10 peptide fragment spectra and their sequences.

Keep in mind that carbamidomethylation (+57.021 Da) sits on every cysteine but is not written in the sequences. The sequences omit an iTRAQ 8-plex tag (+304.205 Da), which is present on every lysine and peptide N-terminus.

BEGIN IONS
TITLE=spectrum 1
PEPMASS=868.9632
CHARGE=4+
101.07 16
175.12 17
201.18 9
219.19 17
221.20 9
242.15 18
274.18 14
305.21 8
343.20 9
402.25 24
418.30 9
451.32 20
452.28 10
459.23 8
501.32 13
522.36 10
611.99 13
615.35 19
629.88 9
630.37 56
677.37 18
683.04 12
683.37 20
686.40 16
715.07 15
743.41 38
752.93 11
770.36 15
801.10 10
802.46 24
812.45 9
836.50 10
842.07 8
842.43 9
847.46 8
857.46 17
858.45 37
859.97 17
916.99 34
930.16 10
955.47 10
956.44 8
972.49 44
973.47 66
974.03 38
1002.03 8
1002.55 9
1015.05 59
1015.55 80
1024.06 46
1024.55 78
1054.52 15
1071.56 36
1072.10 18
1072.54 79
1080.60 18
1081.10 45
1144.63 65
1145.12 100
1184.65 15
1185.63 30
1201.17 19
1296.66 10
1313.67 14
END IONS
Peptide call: FFNGGKPFVDDLTLEIVDNGANVQVR - highly likely, 90%
Bond coverage: 16 of 25
Protein: DUF1499 domain-containing protein (PTTT1_LOCUS21154, A0A8J9TL52)
Protein's organism: Phaeodactylum tricornutum
Fragment matches:
y1+ +R: 175.12
y2+ +V: 274.18
y3+ +Q: 402.25
y4+ +V: 501.32
y5+ +N: 615.35
y6+ +A: 686.40
y7+ +G: 743.41
y8+ +N: 857.46
y9+ +D: 972.49
y10+ +V: 1071.56
y11+ +I: 1184.65
y12+ +E: 1313.67
b1+ +F: 452.28
b6++: 630.37
b11++: 916.99
b13++ +LT: 1024.06
b14++ +L: 1080.60
b15++ +E: 1145.12
y10-NH3+: 1054.52
y12-NH3+: 1296.66
y15-NH3++: 812.45
b13-H2O++: 1015.05
b13-NH3++: 1015.55
b14-NH3++: 1072.10
int PFVD: 459.23
immonium Q: 101.07
b13++ isotope: 1024.55
b14++ isotope: 1081.10

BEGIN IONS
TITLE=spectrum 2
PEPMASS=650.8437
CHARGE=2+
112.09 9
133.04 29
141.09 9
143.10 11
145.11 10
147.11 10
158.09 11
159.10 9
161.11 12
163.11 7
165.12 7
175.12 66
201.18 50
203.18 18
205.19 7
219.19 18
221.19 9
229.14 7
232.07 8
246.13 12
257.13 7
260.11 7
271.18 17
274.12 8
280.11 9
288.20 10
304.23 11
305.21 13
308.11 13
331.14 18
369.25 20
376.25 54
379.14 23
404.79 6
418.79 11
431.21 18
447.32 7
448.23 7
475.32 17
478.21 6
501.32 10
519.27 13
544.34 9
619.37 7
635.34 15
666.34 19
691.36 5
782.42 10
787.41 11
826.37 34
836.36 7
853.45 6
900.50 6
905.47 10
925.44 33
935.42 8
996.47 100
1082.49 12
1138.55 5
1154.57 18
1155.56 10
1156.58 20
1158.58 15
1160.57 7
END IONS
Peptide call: AVCFACLR - almost certain, 99%
Bond coverage: 7 of 7
Protein: Clathrin heavy chain (CHC, B7G4Y3)
Protein's organism: Phaeodactylum tricornutum
Fragment matches:
y1+ +R: 175.12
y2+ +L: 288.20
y3+ +C: 448.23
y4+ +A: 519.27
y5+ +F: 666.34
y6+ +C: 826.37
y7+ +V: 925.44
b1+ +A: 376.25
b2+ +V: 475.32
b3+ +C: 635.34
b4+ +F: 782.42
b5+ +A: 853.45
y1-NH3+: 158.09
y2-NH3+: 271.18
y3-NH3+: 431.21
a2+: 447.32
int CFA: 379.14
int VCFA: 478.21
immonium R-NH3: 112.09
immonium C(cam): 133.04

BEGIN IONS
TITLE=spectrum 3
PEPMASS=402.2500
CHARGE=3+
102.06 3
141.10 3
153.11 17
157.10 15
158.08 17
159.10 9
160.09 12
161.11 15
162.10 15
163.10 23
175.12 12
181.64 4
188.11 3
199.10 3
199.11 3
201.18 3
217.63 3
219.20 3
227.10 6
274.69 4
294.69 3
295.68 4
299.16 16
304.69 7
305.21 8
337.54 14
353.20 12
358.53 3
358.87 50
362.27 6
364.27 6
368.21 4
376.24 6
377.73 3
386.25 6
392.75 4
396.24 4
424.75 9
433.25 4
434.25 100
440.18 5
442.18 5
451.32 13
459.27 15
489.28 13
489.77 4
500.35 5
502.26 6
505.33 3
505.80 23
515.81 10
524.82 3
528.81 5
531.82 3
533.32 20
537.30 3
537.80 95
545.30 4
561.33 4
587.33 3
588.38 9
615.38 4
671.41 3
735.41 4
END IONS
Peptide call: ERDVILR - highly likely, 90%
Bond coverage: 5 of 6
Protein: Mitochondrial processing peptidase (PTTT1_LOCUS9758, A0A8J9S0U3)
Protein's organism: Phaeodactylum tricornutum
Fragment matches:
y1+ +R: 175.12
y4+ +VIL: 500.35
y5+ +D: 615.38
y6++ +R: 386.25
b1+ +E: 434.25
b2++ +R: 295.68
b3++ +D: 353.20
b5++ +VI: 459.27
b6++ +L: 515.81
y6-NH3++: 377.73
p-H2O+++: 396.24
immonium E: 102.06

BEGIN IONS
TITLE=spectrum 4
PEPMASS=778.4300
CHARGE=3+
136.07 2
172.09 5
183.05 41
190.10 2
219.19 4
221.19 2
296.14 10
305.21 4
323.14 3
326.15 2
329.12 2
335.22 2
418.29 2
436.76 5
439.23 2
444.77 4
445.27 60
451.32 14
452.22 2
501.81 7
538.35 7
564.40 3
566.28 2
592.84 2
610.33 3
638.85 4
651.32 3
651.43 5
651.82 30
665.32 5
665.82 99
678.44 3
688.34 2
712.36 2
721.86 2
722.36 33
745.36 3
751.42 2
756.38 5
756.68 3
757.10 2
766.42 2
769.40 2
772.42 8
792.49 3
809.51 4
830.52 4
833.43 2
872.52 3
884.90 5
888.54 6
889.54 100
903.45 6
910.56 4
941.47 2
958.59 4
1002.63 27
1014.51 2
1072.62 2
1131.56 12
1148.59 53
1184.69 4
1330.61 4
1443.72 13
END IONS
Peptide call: LADLLQNM(+15.99)GM(+15.99)TSALSK - highly likely, 90%
Bond coverage: 9 of 15
Protein: Vacuolar protein-sorting-associated protein 36 (PTTT1_LOCUS47104, A0A8J9SVP3)
Protein's organism: Phaeodactylum tricornutum
Fragment matches:
y1+ +K: 451.32
y2+ +S: 538.35
y3+ +L: 651.43
y5+ +SA: 809.51
y6+ +T: 910.56
y10++: 688.34
b1+ +L: 418.29
b5+: 830.52
b6+ +Q: 958.59
b7+ +N: 1072.62
y5-NH3+: 792.49
p-H2O+++: 772.42
intact tag: 305.21

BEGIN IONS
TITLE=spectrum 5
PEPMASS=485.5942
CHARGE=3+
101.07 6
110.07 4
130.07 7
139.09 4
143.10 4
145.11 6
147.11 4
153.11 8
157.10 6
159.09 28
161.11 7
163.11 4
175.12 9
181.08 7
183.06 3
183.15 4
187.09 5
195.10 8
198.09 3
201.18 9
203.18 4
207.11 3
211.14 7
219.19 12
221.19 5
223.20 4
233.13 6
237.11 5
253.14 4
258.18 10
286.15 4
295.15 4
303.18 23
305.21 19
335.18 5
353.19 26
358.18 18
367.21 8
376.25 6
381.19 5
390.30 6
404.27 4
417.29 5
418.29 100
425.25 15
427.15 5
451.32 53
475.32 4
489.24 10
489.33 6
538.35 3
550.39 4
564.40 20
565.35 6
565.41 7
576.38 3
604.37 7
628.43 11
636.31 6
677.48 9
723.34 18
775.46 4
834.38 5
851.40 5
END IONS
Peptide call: LWQSFADQR - almost certain, 99%
Bond coverage: 7 of 8
Protein: Lon N-terminal domain-containing protein (PTTT1_LOCUS37390, A0A8J9X6G6)
Protein's organism: Phaeodactylum tricornutum
Fragment matches:
y1+ +R: 175.12
y2+ +Q: 303.18
y4+ +AD: 489.24
y5+ +F: 636.31
y6+ +S: 723.34
y7+ +Q: 851.40
b1+ +L: 418.29
b2+ +W: 604.37
y2-NH3+: 286.15
y7-NH3+: 834.38
a1+: 390.30
a2+: 576.38
immonium Q: 101.07
immonium W: 159.09
intact tag: 305.21

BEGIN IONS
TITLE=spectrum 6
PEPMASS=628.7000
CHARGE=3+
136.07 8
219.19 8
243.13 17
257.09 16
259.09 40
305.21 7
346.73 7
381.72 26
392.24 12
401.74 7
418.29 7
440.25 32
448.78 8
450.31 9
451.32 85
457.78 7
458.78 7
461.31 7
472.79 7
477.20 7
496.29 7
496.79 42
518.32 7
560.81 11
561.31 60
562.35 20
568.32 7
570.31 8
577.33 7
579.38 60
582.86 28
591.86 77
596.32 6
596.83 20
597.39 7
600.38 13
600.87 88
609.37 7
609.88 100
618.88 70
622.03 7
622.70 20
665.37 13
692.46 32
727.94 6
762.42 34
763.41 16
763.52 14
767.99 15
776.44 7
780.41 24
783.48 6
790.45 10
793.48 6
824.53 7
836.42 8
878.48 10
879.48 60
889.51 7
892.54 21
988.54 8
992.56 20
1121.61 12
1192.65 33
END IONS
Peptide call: NVFDVIEALQK - highly likely, 90%
Bond coverage: 8 of 10
Protein: Phosphoglycerate kinase (PTTT1_LOCUS21198, A0A8J9S5R0)
Protein's organism: Phaeodactylum tricornutum
Fragment matches:
y1+ +K: 451.32
y2+ +Q: 579.38
y3+ +L: 692.46
y3++: 346.73
y5+ +EA: 892.54
b2+ +NV: 518.32
b4+ +FD: 780.41
b5+ +V: 879.48
b6+ +I: 992.56
b7+ +E: 1121.61
b8+ +A: 1192.65
y2-NH3+: 562.35
p-H2O+++: 622.70

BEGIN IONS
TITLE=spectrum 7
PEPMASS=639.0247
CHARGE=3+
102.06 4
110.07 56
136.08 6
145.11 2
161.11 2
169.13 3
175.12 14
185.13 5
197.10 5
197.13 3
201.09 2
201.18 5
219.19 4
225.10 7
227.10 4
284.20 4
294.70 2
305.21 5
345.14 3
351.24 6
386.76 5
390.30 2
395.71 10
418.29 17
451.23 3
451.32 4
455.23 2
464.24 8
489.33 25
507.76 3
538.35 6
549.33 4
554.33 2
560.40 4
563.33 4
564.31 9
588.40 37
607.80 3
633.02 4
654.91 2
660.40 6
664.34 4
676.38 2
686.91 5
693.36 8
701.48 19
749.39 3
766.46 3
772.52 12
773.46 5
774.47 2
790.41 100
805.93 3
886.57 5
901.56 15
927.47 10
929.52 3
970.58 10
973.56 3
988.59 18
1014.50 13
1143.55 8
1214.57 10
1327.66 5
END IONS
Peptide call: LAVLAESHPELFER - almost certain, 99%
Bond coverage: 12 of 13
Protein: Helicase ATP-binding domain-containing protein (PTTT1_LOCUS40659, A0A8J9X5G1)
Protein's organism: Phaeodactylum tricornutum
Fragment matches:
y1+ +R: 175.12
y3+ +FE: 451.23
y4+ +L: 564.31
y5+ +E: 693.36
y6+ +P: 790.41
y6++: 395.71
y7+ +H: 927.47
y7++: 464.24
y8+ +S: 1014.50
y8++: 507.76
y9+ +E: 1143.55
y10+ +A: 1214.57
y10++: 607.80
y11+ +L: 1327.66
y11++: 664.34
y13++ +AV: 749.39
b1+ +L: 418.29
b2+ +A: 489.33
b3+ +V: 588.40
b4+ +L: 701.48
b5+ +A: 772.52
b6+ +E: 901.56
b7+ +S: 988.59
b8++ +H: 563.33
b10++ +PE: 676.38
y7-H2O++: 455.23
b7-H2O+: 970.58
b8-H2O++: 554.33
a1+: 390.30
a3+: 560.40
p-H2O+++: 633.02
int LA: 185.13
int SH-CO: 197.10
int AE: 201.09
int SH: 225.10
int PE: 227.10
int AVL: 284.20
immonium E: 102.06
immonium H: 110.07
intact tag: 305.21

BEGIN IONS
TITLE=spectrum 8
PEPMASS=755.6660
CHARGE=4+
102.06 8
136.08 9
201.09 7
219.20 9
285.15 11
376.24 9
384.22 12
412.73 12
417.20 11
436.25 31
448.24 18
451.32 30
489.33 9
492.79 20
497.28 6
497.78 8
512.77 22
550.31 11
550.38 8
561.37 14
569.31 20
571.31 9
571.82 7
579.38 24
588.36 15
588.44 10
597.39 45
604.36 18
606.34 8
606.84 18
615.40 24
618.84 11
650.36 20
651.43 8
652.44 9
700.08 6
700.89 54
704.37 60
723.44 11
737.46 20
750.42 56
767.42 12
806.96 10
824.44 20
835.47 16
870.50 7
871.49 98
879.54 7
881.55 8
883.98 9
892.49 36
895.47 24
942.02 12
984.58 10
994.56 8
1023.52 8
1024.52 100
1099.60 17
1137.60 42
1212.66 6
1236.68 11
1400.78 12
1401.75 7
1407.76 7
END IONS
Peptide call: AIDYGAEIVNGLVTSIDIPADHK - almost certain, 99%
Bond coverage: 19 of 22
Protein: Geranylgeranyl diphosphate reductase, chloroplastic (PTTT1_LOCUS1495, A0A8J9T4A5)
Protein's organism: Phaeodactylum tricornutum
Fragment matches:
y1+ +K: 451.32
y5+: 871.49
y5++: 436.25
y6+ +I: 984.58
y6++: 492.79
y7+ +D: 1099.60
y7++: 550.31
y8++ +I: 606.84
y9++ +S: 650.36
y10+ +T: 1400.78
y10++: 700.89
y11++ +V: 750.42
y12++ +L: 806.96
y13++ +G: 835.47
y14++ +N: 892.49
y15++ +V: 942.02
b1+ +A: 376.24
b2+ +I: 489.33
b3+ +D: 604.36
b4+ +Y: 767.42
b5+ +G: 824.44
b6+ +A: 895.47
b7+ +E: 1024.52
b8+ +I: 1137.60
b9+ +V: 1236.68
b11+ +NG: 1407.76
y14-NH3++: 883.98
int AE: 201.09
int NGL: 285.15
int IVNG: 384.22
int TSID: 417.20
immonium E: 102.06
immonium Y: 136.08

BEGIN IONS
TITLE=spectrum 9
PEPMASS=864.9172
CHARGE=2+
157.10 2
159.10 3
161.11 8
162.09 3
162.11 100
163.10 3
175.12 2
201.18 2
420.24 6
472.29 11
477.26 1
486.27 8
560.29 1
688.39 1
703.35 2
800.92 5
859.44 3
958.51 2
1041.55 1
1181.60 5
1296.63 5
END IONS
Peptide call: DGM(+15.99)M(+15.99)VGVGAGQQSR - highly likely, 90%
Bond coverage: 6 of 13
Protein: MGS-like domain-containing protein (PHATRDRAFT_23429, B7GBN9)
Protein's organism: Phaeodactylum tricornutum
Fragment matches:
y1+ +R: 175.12
y7+: 703.35
y9+ +GV: 859.44
y10+ +V: 958.51
b1+ +D: 420.24
b2+ +G: 477.26
y11-CH4SO+: 1041.55
b3-CH4SO+: 560.29

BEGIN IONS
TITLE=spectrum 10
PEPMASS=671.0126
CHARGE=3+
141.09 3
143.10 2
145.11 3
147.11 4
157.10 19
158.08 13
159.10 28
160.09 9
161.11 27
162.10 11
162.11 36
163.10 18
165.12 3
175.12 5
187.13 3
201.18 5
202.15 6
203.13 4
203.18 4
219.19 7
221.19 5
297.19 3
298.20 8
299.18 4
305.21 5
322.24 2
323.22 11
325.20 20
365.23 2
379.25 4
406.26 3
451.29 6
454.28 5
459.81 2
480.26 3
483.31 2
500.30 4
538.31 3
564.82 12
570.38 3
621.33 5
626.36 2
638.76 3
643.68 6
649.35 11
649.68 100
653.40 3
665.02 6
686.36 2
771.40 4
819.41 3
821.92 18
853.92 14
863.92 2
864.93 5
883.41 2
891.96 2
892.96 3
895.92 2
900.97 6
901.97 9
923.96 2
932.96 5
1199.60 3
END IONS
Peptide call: TSM(+15.99)QDESKGFTR - highly likely, 90%
Bond coverage: 6 of 11
Protein: glucose-6-phosphate dehydrogenase (NADP(+)) (PTTT1_LOCUS6540, A0A8J9SF51)
Protein's organism: Phaeodactylum tricornutum
Fragment matches:
y1+ +R: 175.12
y4+ +GFT: 480.26
y6++ +SK: 500.30
y7++ +E: 564.82
y9++ +QD: 686.36
b1+ +T: 406.26
b5+: 883.41
b5-CH4SO+: 819.41
p-CH4SO+++: 649.68
p-H2O+++: 665.02

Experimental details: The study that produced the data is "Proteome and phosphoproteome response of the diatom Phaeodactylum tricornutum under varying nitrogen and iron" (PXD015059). Sampled organism(s): Phaeodactylum tricornutum. Proteolysis was carried out with trypsin. Spectra were acquired on LTQ Orbitrap Velos.